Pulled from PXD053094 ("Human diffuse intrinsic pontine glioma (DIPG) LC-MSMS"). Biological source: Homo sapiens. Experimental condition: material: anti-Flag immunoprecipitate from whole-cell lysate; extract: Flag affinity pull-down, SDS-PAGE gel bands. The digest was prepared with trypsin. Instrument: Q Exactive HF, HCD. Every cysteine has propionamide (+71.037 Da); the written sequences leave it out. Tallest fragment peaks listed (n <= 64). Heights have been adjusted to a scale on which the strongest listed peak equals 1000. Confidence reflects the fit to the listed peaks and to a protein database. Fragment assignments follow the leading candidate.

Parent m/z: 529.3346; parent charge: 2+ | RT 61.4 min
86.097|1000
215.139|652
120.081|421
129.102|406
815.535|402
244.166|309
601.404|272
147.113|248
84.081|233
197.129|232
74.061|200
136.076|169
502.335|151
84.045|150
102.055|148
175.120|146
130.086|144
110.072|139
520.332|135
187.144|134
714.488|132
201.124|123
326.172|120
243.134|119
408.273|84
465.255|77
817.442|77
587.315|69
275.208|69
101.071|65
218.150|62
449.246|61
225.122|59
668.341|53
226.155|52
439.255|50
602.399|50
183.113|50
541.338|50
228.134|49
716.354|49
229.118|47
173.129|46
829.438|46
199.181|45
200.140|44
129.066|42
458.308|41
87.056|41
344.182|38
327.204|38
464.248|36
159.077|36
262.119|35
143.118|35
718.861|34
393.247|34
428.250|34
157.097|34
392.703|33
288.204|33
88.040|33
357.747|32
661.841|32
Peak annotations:
- T immonium, 74.061
- E-H2O immonium, 84.045
- K-NH3 immonium, 84.081
- L/I immonium, 86.097
- N immonium, 87.056
- a1, 102.055
- y1-H2O, 129.102
- y1-NH3, 130.086
- y1, 147.113
- internal-NL-CO, 200.140
- a2, 215.139
- b2-H2O, 225.122
- internal-NL, 228.134
- b2, 243.134
- y2, 275.208
- b3-H2O, 326.172
- internal-LVN, 327.204
- b3, 344.182
- y6²⁺, 357.747
- y7²⁺, 408.273
- internal-TLVN, 428.250
- b4-H2O, 439.255
- y4, 502.335
- precursor-H2O²⁺, 520.332
- y5, 601.404
- y6, 714.488
- y7, 815.535
Candidates, best first: {"EITLVNLKK": "high, 99%"}
Mods: none; Mass error: +0.3 ppm; Share of listed intensity explained: 63%; Bond coverage: 6 of 8; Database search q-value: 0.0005; Source protein: Tyrosine-protein phosphatase non-receptor type 13 (PTPN13, Q12923); Residues: 1090-1098; Measured neutral mass: 1056.655 Da